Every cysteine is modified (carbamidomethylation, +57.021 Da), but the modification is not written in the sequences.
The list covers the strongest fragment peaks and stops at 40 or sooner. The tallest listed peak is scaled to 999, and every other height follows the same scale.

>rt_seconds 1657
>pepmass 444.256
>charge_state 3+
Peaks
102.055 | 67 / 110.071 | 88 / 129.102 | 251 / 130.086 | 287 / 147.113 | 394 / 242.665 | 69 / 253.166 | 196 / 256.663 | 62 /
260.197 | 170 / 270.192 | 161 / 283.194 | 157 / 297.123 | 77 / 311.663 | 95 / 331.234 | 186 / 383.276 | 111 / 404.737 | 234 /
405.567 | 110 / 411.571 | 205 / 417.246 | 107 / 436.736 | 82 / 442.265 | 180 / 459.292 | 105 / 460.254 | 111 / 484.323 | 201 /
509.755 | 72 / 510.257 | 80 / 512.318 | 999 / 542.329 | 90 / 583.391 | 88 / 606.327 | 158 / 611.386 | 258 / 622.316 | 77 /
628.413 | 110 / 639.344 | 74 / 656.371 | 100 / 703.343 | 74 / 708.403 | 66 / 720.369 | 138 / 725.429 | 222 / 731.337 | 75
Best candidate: LRLEVNM[Oxidation]QALK
Confidence: near certain
Could also be: n/a
Formula: C57H103N17O17S
Calculated monoisotopic mass: 1329.7439 Da
Bonds covered: 9 of 10
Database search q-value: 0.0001
Source protein: Myosin-11 (MYH11, P35749)
Residues: 1563-1573
Observed mass: 1329.746 Da
Order not shown by the fragments: L1-R2
Annotation:
imm. E	102.055
y1-H2O	129.102
y1-NH3	130.086
y1	147.113
b2-NH3	253.166
b4++	256.663
y2	260.197
b2	270.192
y3	331.234
b3	383.276
b7++	436.736
y4-NH3	442.265
y4	459.292
a4	484.323
b4	512.318
y5-CH4SO	542.329
a5	583.391
y5	606.327
b5	611.386
y6-CH4SO	656.371
y6-NH3	703.343
b6-NH3	708.403
y6	720.369
b6	725.429

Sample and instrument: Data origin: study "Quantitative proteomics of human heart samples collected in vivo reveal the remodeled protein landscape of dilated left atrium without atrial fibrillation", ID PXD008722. This sample is of Homo sapiens origin. Conditions of this sample: material: right atrium biopsy; clinical group: mitral valve regurgitation; fraction: 8. enzyme=trypsin. Peptides were fragmented with HCD and the spectra were recorded on Q Exactive.